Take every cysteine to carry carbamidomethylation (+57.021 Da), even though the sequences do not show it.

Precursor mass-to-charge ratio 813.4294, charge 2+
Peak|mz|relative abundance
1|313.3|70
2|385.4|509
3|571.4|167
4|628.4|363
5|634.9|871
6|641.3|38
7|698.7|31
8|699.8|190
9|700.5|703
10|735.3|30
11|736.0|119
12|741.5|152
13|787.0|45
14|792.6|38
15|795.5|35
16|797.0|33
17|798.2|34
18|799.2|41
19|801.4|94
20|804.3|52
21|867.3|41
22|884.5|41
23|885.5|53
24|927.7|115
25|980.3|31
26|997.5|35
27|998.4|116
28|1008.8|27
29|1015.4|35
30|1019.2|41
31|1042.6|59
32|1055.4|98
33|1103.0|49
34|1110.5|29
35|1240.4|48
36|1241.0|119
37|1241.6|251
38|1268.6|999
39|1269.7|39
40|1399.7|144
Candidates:
#1 ILMPEDWIGWPLR, probability 99%
Calculated mass: 1624.8436 Da | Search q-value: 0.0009 | From protein: NAD(P)H-quinone oxidoreductase subunit J (ndhJ, Q8KX38) | Location: 147-159 | Residues whose order the peaks leave open: P4-E5, P11-R13
What each peak is: 385.4 -> y3, 571.4 -> y4, 628.4 -> y5, 741.5 -> y6, 927.7 -> y7, 1042.6 -> y8, 1268.6 -> y10, 634.9 -> y10^2, 1399.7 -> y11, 700.5 -> y11^2, 885.5 -> b7, 1055.4 -> b9, 1241.6 -> b10, 1269.7 -> y10 M+1

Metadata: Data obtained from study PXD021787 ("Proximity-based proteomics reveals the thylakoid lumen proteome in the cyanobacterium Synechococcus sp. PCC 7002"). Species listed for the study: Synechococcus sp. and Picosynechococcus sp. PCC 7002. Experimental condition: strain: PCC 7002; material: cells; medium: A+ medium, 37 °C, continuous light; treatment: biotin-phenol 2.5 mM 30 min then H2O2 10 mM 1 min (APEX2 labelling); extract: streptavidin enrichment of biotinylated proteins, on-bead trypsin digest. Enzymatic digestion was performed using trypsin. Tandem mass spectra were obtained on Q Exactive HF-X. Fragment masses are of low resolution, good to about 0.5 m/z.